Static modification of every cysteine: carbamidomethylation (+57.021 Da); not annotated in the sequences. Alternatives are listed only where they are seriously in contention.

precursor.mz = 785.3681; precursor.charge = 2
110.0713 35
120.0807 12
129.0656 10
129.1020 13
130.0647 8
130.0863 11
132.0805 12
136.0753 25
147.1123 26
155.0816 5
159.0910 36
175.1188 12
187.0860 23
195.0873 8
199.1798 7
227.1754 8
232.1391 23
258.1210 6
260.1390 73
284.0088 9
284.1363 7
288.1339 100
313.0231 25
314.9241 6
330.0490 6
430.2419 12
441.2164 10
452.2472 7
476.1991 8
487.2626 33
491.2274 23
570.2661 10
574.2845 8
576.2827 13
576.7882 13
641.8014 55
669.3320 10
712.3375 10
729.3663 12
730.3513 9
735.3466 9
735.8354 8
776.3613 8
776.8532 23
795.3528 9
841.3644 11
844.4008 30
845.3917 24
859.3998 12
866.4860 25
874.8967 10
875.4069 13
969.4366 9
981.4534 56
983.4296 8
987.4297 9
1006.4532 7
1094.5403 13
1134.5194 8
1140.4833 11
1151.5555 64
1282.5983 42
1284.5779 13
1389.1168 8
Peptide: TWMGLHDQNGPWK
Match confidence: 99%
Next best: nothing close
Mods: none | Intensity explained: 64% | Bond coverage: 9 of 12 | Precursor neutral mass: 1568.722 Da | Order not shown by the fragments: T1-W2, Q8-N9, P11-W12
Interpreted peaks:
imm H	110.0713
y1-H2O	129.1020
y1-NH3	130.0863
y1	147.1123
internal GP	155.0816
imm W	159.0910
a2	260.1390
internal PW	284.1363
b2	288.1339
y3	430.2419
b4	476.1991
y4	487.2626
y8 2+	491.2274
y10 2+	576.2827
y10 2+ isotope	576.7882
y11 2+	641.8014
y6-NH3	712.3375
y6	729.3663
precursor-H2O 2+	776.3613
precursor-NH3 2+	776.8532
b7	841.3644
y7	844.4008
y8	981.4534
y9	1094.5403
y10-NH3	1134.5194
b10	1140.4833
y10	1151.5555
y11	1282.5983

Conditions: The biological source of the sample is Homo sapiens. Fragmented by HCD.